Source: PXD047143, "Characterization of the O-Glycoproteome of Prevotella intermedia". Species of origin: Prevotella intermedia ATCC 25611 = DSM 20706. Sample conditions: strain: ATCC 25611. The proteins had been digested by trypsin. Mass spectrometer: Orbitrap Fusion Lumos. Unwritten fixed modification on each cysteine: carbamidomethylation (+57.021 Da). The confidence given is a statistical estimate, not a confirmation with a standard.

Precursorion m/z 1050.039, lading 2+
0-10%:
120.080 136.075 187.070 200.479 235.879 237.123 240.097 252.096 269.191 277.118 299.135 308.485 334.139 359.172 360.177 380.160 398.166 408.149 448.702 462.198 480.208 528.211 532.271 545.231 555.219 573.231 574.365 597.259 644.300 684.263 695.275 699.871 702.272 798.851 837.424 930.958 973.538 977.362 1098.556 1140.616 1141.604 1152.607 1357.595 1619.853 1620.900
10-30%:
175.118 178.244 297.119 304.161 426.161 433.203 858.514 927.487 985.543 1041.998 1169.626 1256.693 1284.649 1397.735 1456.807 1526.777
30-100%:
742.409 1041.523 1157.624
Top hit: YTNTYSIVPSDNAVATVKR [probable, 90%]
Elemental formula: C92H147N25O31 | Theoretical neutral mass: 2098.0695 Da | Intensity explained: 37% | From protein: SusC/RagA family protein (CUB97_06180, A0A2M8M9J5) | Order not fixed by the main ion series: Y1-T4, S6-I7, P9-S10, N12-V14, A15-K18
Matched peaks: immonium Y = 136.075, y1+ = 175.118, a2+ = 237.123, b4-H2O+ = 462.198, b4+ = 480.208, y5+ = 574.365, y8+ = 858.514, y9+ = 973.538, prec-NH3++ = 1041.523, y11+ = 1157.624, y12+ = 1256.693, y14+ = 1456.807